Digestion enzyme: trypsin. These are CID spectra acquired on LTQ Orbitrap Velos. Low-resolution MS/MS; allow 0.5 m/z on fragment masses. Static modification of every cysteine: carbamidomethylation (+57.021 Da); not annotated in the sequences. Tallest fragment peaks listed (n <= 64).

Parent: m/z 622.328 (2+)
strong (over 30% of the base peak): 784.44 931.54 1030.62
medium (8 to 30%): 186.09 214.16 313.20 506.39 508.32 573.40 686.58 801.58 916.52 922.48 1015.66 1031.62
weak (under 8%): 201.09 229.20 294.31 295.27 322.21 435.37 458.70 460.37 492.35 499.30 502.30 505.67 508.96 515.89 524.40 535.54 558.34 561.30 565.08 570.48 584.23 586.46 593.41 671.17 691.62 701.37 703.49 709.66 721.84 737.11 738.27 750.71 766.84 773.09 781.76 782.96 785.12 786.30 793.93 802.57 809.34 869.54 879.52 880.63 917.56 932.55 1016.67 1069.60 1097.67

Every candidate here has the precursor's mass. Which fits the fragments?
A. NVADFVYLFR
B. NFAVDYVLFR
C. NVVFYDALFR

Option C, NVVFYDALFR.

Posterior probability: 99%
Fragment ions: 186.09 a(2); 214.16 b(2); 313.20 b(3); 322.21 y(2); 435.37 y(3); 460.37 b(4); 506.39 y(4); 515.89 y(8)²⁺; 784.44 y(6); 809.34 b(7); 922.48 b(8); 931.54 y(7); 932.55 y(7) 13C; 1030.62 y(8); 1031.62 y(8) 13C; 1069.60 b(9)